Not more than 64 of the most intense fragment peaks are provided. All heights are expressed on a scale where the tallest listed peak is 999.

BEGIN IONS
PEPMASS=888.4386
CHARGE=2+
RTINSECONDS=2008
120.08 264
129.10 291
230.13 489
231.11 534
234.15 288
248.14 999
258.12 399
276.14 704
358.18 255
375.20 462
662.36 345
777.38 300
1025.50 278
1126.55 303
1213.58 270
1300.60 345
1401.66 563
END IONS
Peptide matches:
1. QFVTSSTTFN[+0.9840]RGGSASK	secure
PTMs: deamidation on N10; Precursor mass error: +7.9 ppm; Share of listed intensity explained: 86%; Bond coverage: 9 of 16; Neutral mass: 1774.863 Da; Order not shown by the fragments: Q1-F2, T8-F9, R11-A15, S16-K17
Peak identities:
y2	234.15
y7	662.36
y8	777.38
y10	1025.50
y11	1126.55
y12	1213.58
y13	1300.60
y14	1401.66
b2	276.14
b3	375.20
y1-18	129.10
b2-18	258.12
b3-17	358.18
a2	248.14
immonium F	120.08

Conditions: The sample material stems from Equus caballus. The peptides come from proteins digested with trypsin. Instrument = Q Exactive.